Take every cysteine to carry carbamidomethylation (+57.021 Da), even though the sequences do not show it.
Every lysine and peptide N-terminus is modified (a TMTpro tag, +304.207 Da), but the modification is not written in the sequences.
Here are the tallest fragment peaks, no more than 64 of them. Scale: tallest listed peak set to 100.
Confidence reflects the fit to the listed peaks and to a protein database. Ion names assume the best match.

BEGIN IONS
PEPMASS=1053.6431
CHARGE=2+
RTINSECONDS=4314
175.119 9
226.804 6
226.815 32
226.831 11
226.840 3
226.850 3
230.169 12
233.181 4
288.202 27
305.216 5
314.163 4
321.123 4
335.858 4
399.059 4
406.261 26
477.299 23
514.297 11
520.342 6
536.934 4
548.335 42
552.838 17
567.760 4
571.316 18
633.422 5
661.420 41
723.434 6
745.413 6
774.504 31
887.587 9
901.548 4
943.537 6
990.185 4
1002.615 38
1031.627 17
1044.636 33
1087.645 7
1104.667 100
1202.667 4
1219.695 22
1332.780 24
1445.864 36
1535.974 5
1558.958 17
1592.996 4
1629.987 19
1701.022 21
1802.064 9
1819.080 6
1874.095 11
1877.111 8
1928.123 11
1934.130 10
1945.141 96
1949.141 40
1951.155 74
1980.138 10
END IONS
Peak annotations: y1 175.119 | y2 288.202 | y4 514.297 | y5 571.316 | y7 1104.667 | y7++ 552.838 | y8 1219.695 | y9 1332.780 | y10 1445.864 | y10++ 723.434 | y11 1558.958 | y12 1629.987 | y13 1701.022 | b1 406.261 | b2 477.299 | b3 548.335 | b4 661.420 | b5 774.504 | b6 887.587 | b7 1002.615 | b9 1535.974 | b10 1592.996 | b12 1819.080 | y7-NH3 1087.645 | y8-NH3 1202.667 | b12-NH3 1802.064 | a3 520.342 | a4 633.422 | precursor-H2O++ 1044.636 | tag ion 305.216
Candidate: TAAILLDTKGPEIR
Reliability: 99%
Other candidates: -
Mods: only the fixed ones
Formula: C82[13C]14H166N20[15N]4O27
Monoisotopic mass: 2105.2705 Da
Residues whose order the peaks leave open: T8-K9, P11-E12

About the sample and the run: Proteolysis: trypsin. These spectra were measured on Orbitrap Fusion Lumos.